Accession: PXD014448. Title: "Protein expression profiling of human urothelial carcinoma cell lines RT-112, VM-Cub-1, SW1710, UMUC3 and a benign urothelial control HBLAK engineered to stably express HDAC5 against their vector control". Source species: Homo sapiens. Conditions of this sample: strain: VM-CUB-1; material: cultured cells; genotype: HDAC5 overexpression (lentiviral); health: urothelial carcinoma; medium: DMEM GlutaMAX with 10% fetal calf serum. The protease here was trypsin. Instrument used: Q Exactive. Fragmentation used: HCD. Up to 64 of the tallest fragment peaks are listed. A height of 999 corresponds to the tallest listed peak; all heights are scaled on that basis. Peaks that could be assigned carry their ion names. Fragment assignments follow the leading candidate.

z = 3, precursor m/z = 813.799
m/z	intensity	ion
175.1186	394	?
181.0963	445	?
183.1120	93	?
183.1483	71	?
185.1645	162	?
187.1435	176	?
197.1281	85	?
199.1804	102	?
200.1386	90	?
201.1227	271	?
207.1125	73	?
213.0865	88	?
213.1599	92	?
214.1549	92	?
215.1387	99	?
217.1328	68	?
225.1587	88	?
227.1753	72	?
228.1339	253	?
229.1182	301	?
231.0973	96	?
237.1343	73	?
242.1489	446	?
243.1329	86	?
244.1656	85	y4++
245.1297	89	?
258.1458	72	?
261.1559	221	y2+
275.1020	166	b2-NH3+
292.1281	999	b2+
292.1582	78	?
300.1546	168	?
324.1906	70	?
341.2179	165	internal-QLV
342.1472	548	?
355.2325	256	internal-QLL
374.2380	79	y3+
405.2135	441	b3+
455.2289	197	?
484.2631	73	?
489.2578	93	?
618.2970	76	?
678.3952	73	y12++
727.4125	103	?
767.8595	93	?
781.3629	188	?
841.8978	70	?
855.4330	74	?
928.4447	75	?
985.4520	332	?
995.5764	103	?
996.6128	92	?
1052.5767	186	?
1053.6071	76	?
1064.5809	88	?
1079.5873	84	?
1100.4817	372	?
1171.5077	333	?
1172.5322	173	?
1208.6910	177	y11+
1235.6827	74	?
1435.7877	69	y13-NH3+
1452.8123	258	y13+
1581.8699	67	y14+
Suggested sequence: YQLLQLVEPFGVISN[+0.9840]HLILNK
Conf.: moderate